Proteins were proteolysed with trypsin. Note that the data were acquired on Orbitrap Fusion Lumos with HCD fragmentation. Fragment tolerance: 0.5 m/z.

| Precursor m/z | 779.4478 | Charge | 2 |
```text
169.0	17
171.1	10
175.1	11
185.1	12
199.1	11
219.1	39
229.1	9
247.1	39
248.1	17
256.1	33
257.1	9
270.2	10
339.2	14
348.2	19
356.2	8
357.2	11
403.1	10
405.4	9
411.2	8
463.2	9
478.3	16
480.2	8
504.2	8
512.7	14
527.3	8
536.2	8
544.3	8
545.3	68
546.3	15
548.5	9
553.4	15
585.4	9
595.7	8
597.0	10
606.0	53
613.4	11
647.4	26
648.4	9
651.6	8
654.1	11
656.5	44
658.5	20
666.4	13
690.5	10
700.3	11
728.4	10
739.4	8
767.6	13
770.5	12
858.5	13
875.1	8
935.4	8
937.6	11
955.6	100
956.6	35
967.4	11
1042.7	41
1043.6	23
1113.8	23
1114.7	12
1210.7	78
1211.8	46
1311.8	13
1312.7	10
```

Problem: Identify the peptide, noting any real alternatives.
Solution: FVTPASPSILPSITK
Match confidence: 99%

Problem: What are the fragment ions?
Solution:
545.3  y5
658.5  y6
858.5  y8
955.6  y9
478.3  y9(2+)
1042.7  y10
1113.8  y11
1210.7  y12
606.0  y12(2+)
1311.8  y13
656.5  y13(2+)
247.1  b2
348.2  b3
700.3  b7
527.3  y5-18
937.6  y9-18
548.5  y11-18(2+)
229.1  b2-18
585.4  b6-18
219.1  a2
770.5  parent-18(2+)
546.3  y5 13C
956.6  y9 13C
1043.6  y10 13C
1114.7  y11 13C
1211.8  y12 13C
1312.7  y13 13C

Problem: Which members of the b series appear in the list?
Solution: b2, b3 and b7.

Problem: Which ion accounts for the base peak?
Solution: Identity of m/z 955.6: y9 - the last 9 residues (PSILPSITK), charge 1+.